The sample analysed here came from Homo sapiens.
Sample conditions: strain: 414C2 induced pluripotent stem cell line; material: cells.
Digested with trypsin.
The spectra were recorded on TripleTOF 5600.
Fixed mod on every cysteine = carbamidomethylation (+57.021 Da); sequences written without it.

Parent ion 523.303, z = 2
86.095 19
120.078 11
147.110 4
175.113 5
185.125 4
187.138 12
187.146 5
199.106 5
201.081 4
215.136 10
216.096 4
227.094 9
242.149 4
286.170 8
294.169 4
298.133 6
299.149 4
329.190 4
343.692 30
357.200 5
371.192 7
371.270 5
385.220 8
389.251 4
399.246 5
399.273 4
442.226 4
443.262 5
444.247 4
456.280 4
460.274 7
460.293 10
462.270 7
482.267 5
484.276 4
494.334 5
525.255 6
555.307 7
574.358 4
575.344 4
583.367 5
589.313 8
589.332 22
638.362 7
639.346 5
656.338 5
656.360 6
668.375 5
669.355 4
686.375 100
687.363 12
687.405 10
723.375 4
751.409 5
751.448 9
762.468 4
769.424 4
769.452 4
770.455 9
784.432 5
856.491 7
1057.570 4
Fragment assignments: 86.095 -> L/I immonium; 147.110 -> y1+; 242.149 -> b2+; 371.192 -> b3+; 442.226 -> b4+; 555.307 -> b5+; 656.360 -> b6+
Match: LQEALTSRK, good
Mods: none
Matched intensity: 10%
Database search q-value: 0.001
Source protein: Golgin subfamily B member 1 (GOLGB1, Q14789)
Position in protein: 1180-1188
Protein's organism: Homo sapiens
Precursor neutral mass: 1044.591 Da